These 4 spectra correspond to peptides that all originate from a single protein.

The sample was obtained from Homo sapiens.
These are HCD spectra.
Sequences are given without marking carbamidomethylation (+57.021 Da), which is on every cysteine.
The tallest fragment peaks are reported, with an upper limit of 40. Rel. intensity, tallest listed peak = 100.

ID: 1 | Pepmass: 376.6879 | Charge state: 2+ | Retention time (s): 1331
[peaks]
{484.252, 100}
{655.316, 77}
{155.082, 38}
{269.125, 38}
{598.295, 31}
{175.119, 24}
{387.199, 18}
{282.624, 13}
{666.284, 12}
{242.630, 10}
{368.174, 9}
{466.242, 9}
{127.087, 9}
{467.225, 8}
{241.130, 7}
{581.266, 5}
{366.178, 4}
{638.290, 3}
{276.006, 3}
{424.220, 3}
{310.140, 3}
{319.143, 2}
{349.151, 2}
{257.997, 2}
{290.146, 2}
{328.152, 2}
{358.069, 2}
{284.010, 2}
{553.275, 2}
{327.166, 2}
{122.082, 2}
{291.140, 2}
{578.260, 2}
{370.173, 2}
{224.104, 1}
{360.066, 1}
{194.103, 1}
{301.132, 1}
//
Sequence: PGNPPDR
Chance of being right: 99%
Runners-up: none in contention
Peak annotations:
484.252  y4
655.316  y6
155.082  b2
269.125  b3
598.295  y5
175.119  y1
387.199  y3
242.630  y4++
368.174  precursor-NH3++
466.242  y4-H2O
127.087  a2
467.225  y4-NH3
241.130  a3
581.266  y5-NH3
366.178  b4
638.290  y6-NH3
310.140  internal PPD
349.151  b4-NH3
290.146  y2
291.140  y5-NH3++
578.260  b6
370.173  y3-NH3

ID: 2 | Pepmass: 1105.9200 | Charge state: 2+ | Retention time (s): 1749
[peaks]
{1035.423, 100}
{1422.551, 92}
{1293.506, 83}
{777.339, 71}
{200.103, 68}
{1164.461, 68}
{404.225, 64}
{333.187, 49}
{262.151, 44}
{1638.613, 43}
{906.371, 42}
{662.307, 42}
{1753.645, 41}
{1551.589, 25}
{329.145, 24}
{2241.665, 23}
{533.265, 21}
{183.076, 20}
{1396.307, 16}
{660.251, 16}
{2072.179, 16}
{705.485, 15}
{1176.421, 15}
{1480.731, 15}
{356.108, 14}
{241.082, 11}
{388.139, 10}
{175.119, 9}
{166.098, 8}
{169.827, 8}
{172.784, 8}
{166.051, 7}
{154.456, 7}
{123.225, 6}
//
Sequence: AQEEDSQ[Deamidated]EEEEEDEEAASR
Chance of being right: 99%
Runners-up: none in contention
Peak annotations:
1035.423  y9
1422.551  y12
1293.506  y11
777.339  y7
200.103  b2
1164.461  y10
404.225  y4
333.187  y3
262.151  y2
1638.613  y14
906.371  y8
662.307  y6
1753.645  y15
1551.589  y13
329.145  b3
533.265  y5
183.076  b2-NH3
660.251  b6
1176.421  b10
175.119  y1

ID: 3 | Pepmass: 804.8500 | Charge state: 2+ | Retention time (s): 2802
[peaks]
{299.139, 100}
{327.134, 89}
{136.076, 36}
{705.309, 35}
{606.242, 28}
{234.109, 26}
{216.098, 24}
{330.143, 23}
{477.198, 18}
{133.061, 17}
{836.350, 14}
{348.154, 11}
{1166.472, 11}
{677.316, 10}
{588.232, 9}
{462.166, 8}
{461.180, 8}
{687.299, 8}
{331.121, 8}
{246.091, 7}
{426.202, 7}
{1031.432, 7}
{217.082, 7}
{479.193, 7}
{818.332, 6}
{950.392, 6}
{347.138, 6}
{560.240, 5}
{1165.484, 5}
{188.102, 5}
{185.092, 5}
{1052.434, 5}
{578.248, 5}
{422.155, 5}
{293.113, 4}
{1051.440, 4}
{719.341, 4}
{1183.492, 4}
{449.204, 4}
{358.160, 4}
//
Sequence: YYVPSYEEVMNTN
Chance of being right: 99%
Runners-up: none in contention
Peak annotations:
299.139  a2
327.134  b2
136.076  imm Y
705.309  internal PSYEEV
606.242  internal PSYEE
234.109  y2
216.098  y2-H2O
330.143  y3-H2O
477.198  internal PSYE
133.061  y1
836.350  y7
348.154  y3
1166.472  y10-NH3
462.166  y4-NH3
461.180  y4-H2O
246.091  internal MN
426.202  b3
1031.432  b8
217.082  y2-NH3
479.193  y4
818.332  y7-H2O
347.138  internal MNT
1165.484  y10-H2O
185.092  internal PS
422.155  internal YEE
293.113  internal YE
1183.492  y10
358.160  internal EEV

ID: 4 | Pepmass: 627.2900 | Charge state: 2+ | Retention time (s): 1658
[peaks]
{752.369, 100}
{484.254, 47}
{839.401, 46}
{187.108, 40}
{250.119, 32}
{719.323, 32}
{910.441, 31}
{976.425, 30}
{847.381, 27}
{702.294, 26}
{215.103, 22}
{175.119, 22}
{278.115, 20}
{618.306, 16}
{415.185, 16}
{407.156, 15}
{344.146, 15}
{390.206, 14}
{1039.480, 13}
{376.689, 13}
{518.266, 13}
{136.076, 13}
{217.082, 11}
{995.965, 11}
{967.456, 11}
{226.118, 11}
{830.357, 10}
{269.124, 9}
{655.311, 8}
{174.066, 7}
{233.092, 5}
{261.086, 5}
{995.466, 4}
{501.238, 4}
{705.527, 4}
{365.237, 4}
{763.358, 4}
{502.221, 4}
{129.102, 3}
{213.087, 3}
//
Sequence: DVEASPGNPPDR
Chance of being right: 99%
Runners-up: none in contention
Peak annotations:
752.369  y7
484.254  y4
839.401  y8
187.108  a2
910.441  y9
215.103  b2
175.119  y1
415.185  b4
344.146  b3
1039.480  y10
376.689  y7++
269.124  internal PGN
655.311  y6
502.221  b5
213.087  internal PD

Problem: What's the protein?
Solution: Transmembrane protein 51 (TMEM51, Q9NW97).

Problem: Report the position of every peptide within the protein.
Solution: AQEEDSQEEEEEDEEAASR (110-128), YYVPSYEEVMNTN (129-141), DVEASPGNPPDR (178-189), PGNPPDR (183-189).

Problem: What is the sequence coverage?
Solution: The sequence coverage is 44 of 253 residues, equal to 17%.